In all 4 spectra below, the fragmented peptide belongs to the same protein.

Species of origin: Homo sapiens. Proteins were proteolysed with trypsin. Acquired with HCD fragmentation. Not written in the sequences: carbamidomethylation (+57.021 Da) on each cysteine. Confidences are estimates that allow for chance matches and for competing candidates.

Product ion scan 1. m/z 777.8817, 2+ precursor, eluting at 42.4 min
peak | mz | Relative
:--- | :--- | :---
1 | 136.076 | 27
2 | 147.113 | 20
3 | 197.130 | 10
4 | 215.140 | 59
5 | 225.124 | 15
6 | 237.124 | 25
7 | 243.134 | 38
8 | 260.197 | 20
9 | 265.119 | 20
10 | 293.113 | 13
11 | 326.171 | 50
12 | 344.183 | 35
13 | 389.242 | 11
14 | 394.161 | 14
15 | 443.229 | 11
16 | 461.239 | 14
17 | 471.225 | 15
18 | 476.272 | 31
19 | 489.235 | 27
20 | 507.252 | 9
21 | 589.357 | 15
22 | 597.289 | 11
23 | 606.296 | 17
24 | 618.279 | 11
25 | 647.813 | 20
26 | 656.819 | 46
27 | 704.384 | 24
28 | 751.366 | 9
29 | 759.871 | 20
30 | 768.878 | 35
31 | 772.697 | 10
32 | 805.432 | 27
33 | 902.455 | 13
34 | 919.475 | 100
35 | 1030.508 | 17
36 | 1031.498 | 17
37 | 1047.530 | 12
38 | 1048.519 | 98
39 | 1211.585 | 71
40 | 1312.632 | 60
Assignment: ELTYQ(+0.98)NTDLSEIK
Conf.: firm, 99%
Not ruled out: nothing close
Identified fragments: y8 919.475, y9 1048.519, y10 1211.585, y11 1312.632, a2 215.140, b3-H2O 326.171, y11++ 656.819, b2 243.134, precursor-H2O++ 768.878, b3 344.183, y4 476.272, b4-H2O 489.235, immonium Y 136.076, y7 805.432, int(TY-CO) 237.124, y6 704.384, y1 147.113, int(TY) 265.119, y11-H2O++ 647.813, y2 260.197, y9-H2O 1030.508, y10++ 606.296, y9-NH3 1031.498, b2-H2O 225.124, y5 589.357, int(TYQ(+0.98)) 394.161, int(YQ(+0.98)) 293.113, y8-NH3 902.455, y3 389.242, b5-H2O 618.279, y10-H2O++ 597.289

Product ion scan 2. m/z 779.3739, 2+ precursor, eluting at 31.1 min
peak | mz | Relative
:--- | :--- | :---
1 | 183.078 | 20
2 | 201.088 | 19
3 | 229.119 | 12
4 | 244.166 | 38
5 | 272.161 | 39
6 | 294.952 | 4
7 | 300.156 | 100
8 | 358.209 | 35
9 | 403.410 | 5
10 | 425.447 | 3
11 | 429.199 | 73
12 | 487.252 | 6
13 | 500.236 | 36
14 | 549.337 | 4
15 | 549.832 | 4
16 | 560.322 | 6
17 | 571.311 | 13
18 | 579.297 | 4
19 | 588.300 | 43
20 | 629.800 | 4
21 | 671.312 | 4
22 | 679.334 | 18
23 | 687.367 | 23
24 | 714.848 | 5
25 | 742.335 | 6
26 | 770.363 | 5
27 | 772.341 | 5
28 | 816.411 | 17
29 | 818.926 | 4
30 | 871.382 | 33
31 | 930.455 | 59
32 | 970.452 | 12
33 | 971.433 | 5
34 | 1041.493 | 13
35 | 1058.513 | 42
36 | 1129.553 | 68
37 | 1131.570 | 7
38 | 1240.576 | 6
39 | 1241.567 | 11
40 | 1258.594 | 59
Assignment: (+42.01)-SAVEAQNEVTENPK
Conf.: firm, 99%
Not ruled out: nothing close
Identified fragments: b3 300.156, b4 429.199, y10 1129.553, y8 930.455, y11 1258.594, y5 588.300, y9 1058.513, a3 272.161, y2 244.166, b5 500.236, y3 358.209, b8 871.382, y6 687.367, b2-H2O 183.078, b2 201.088, y12++ 679.334, y7 816.411, y9-NH3 1041.493, b9 970.452, int(VE) 229.119, y11-NH3 1241.567, y4 487.252, y11-H2O 1240.576, b7 742.335, y13++ 714.848, precursor-H2O++ 770.363, y11++ 629.800

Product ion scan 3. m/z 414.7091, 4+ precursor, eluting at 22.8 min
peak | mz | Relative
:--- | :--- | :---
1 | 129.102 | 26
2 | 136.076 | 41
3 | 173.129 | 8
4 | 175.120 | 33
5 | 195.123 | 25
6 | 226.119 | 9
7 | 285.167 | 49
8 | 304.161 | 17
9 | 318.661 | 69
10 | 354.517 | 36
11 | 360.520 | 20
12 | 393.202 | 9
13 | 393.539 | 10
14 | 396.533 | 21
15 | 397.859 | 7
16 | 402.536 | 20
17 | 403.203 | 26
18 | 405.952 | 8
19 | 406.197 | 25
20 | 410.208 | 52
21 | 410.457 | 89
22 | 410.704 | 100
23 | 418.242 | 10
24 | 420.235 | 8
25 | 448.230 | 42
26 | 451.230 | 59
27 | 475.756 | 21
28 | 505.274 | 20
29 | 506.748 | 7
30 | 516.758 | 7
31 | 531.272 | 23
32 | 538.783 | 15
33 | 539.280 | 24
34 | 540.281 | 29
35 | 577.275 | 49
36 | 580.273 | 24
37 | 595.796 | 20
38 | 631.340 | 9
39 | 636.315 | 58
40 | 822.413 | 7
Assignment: RQYEEKNKEFER
Conf.: firm, 99%
Not ruled out: nothing close
Identified fragments: precursor-NH3++++ isotope 410.704, precursor-NH3++++ 410.457, y3 451.230, precursor-H2O++++ 410.208, b2 285.167, b4 577.275, b3 448.230, immonium Y 136.076, y1 175.120, y8++ 540.281, y6-NH3++ 403.203, y4 580.273, y8-H2O++ 531.272, y7++ 475.756, y8+++ 360.520, b9+++ 402.536, y9-H2O++ 595.796, y2 304.161, b8++ 538.783, y3++ 226.119, a3 420.235, y6 822.413

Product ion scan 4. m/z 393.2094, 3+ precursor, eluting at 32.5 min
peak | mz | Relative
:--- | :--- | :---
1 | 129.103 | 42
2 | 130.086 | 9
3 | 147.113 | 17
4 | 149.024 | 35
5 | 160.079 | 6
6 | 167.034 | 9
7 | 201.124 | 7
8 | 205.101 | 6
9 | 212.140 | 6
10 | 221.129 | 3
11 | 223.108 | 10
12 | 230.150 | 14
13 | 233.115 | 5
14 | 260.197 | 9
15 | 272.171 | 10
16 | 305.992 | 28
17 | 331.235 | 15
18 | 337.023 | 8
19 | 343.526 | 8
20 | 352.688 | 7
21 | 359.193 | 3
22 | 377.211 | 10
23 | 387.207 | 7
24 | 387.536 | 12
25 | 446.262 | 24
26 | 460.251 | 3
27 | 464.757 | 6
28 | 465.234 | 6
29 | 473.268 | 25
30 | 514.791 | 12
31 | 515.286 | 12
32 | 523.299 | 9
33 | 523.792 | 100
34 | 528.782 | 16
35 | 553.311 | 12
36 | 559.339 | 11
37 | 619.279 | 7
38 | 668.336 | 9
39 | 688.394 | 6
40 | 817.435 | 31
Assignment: MTKEELN(+0.98)ALK
Conf.: firm, 99%
Not ruled out: nothing close
Identified fragments: y9++ 523.792, y1-H2O 129.103, y7 817.435, y8++ 473.268, y4 446.262, y1 147.113, y3 331.235, int(TK) 230.150, y9-H2O++ 514.791, precursor-NH3+++ 387.536, y2 260.197, y1-NH3 130.086, b5 619.279, precursor-H2O+++ 387.207, y6 688.394, a2 205.101, int(TK-H2O) 212.140, y8-NH3++ 464.757, int(TKE) 359.193

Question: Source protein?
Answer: Leucine-rich repeat flightless-interacting protein 1 (LRRFIP1, Q32MZ4).

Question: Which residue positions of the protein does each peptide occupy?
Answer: RQYEEKNKEFER (211-222), MTKEELNALK (280-289), ELTYQNTDLSEIK (594-606), SAVEAQNEVTENPK (618-631).

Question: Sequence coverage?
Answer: A total of 49 of 808 residues (6%).